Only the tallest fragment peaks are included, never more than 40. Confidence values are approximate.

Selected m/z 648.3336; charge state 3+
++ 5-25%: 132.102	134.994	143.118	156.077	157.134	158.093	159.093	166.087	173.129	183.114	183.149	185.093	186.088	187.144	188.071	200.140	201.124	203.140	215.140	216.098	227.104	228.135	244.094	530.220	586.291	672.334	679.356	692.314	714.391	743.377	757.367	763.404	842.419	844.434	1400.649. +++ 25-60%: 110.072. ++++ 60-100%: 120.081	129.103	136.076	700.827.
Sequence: NEGKHLYTLDGGDIINAL (prob. 90%)
Modified residues: none
Intensity explained: 40%
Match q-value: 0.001
Protein match: Small ribosomal subunit protein RACK1 (RACK1, P63244)
Residues: 222-239
Species: Homo sapiens
Order not shown by the fragments: N1-E2, G3-L6, T8-D10, G11-D13, I15-N16
Annotated peaks:
110.072 immonium H
132.102 y1
136.076 immonium Y
203.140 y2
216.098 a2
244.094 b2
586.291 b10(2+)
679.356 b6
692.314 b13-17(2+)
700.827 b13(2+)
757.367 b14(2+)
842.419 b7
1400.649 b13

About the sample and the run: Species in the dataset: Escherichia coli and Homo sapiens. Conditions of this sample: strain: A549; material: cells. Note that the peptides were measured with no protease digestion. Measured on Orbitrap Exploris 480 (HCD).